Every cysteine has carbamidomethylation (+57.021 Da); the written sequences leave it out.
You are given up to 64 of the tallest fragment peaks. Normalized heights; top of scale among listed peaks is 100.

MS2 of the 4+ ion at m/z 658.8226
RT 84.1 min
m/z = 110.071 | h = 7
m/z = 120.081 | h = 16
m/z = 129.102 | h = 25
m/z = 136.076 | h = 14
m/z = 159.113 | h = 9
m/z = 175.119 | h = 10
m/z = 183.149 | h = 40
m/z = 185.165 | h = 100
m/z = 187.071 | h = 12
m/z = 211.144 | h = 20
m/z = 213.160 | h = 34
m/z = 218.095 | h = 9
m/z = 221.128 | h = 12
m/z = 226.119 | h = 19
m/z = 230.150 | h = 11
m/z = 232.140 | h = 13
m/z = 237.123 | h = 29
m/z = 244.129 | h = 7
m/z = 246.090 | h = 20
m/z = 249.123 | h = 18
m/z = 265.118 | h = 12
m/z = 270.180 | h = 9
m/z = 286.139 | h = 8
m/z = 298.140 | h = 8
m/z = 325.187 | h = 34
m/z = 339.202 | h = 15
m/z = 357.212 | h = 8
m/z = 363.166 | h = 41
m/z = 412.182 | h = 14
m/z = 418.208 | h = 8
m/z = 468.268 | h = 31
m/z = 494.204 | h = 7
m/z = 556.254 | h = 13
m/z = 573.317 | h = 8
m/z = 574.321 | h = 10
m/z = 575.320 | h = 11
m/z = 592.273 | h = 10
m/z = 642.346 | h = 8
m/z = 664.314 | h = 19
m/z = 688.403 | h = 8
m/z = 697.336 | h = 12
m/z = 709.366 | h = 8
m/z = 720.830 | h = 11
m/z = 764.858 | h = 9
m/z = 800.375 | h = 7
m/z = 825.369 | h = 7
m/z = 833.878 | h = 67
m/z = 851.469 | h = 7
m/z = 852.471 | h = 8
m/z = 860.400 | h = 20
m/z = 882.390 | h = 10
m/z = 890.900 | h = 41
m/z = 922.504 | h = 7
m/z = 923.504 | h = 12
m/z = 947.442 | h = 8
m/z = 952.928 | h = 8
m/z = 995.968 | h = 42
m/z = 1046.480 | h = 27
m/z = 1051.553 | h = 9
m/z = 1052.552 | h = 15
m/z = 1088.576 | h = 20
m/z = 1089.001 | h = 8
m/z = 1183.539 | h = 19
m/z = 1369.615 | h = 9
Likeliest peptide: VIGSVGEPINPEAWHWYNDHVGR
Confidence: 99%
Mods: none
Calculated monoisotopic mass: 2631.2619 Da
Matched intensity: 67%
Cleavages seen: 17 of 22
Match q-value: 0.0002
Protein: Acetyl-coenzyme A synthetase (A0A0F7SUN2)
Position in protein: 394-416
Organism: Phaffia rhodozyma
Residues the ladder does not order: V1-I2, G6-E7, P11-E12, N18-D19, H20-V21
Identified fragments:
110.071 → imm H
136.076 → imm Y
175.119 → y1
183.149 → int(PI-28)
185.165 → a2
187.071 → int(GE)
211.144 → int(PI)
213.160 → b2
226.119 → int(GSV-18)
232.140 → y2
244.129 → int(GSV)
270.180 → b3
286.139 → int(VGE)
298.140 → int(PEA)
325.187 → int(PIN)
339.202 → b4-18
357.212 → b4
412.182 → int(NPEA)
468.268 → y4
556.254 → y13^3+
592.273 → y9^2+
642.346 → b7
664.314 → y16^3+
697.336 → y6
720.830 → y11^2+
825.369 → y13-17^2+
833.878 → y13^2+
860.400 → y7
882.390 → y14-17^2+
890.900 → y14^2+
947.442 → y15^2+
995.968 → y16^2+
1046.480 → y8
1089.001 → y18^2+
1183.539 → y9
1369.615 → y10

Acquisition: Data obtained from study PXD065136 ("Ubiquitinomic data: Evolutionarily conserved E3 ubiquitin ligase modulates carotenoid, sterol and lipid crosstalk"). The biological material was derived from Phaffia rhodozyma. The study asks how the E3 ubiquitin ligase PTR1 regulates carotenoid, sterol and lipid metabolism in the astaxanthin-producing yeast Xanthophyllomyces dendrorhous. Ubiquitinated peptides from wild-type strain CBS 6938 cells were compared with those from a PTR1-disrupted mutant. The sample: strain: CBS 6938; material: cells; time: 12 h culture; extract: K-ε-GG ubiquitin remnant peptide enrichment. Proteins were proteolysed with trypsin. Peptides were fragmented with HCD and the spectra were recorded on Q Exactive HF-X.